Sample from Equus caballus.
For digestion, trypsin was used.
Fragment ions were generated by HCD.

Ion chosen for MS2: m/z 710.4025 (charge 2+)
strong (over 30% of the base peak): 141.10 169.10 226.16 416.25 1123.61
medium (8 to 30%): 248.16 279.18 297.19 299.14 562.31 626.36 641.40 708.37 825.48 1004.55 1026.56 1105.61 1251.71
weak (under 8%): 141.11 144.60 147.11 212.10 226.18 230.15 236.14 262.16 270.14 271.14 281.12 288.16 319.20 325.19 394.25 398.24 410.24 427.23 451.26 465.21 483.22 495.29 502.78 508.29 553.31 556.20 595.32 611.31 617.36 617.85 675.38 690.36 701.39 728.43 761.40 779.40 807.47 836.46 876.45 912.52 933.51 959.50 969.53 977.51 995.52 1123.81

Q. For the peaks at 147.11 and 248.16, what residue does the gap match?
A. The distance between the peaks is 101.05, which fits the residue mass of threonine (T), 101.05.

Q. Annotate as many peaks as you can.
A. {"a2": 141.10, "y1": 147.11, "b2": 169.10, "int. PGG": 212.10, "int. PK": 226.16, "y2-18": 230.15, "y2": 248.16, "int. PAT": 270.14, "b3-18": 279.18, "b3": 297.19, "int. PGGS": 299.14, "y3": 319.20, "b4": 394.25, "y4-18": 398.24, "int. PSPK": 410.24, "y4": 416.25, "int. PGGSPS": 483.22, "int. PKPAT": 495.29, "b11^2": 502.78, "b6": 508.29, "y12-18^2": 553.31, "y12^2": 562.31, "b7": 595.32, "y13-18^2": 617.36, "y13-17^2": 617.85, "y13^2": 626.36, "y6": 641.40, "p-18^2": 701.39, "y7": 728.43, "b9-18": 761.40, "b9": 779.40, "y8-18": 807.47, "y8": 825.48, "b10": 876.45, "y9": 912.52, "y10": 969.53, "b11": 1004.55, "y11": 1026.56, "y12-18": 1105.61, "y12": 1123.61, "y13": 1251.71}

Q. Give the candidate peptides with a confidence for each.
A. APKPGGSPSPKPATK
Est. probability: 0.99
Lower-ranked matches: none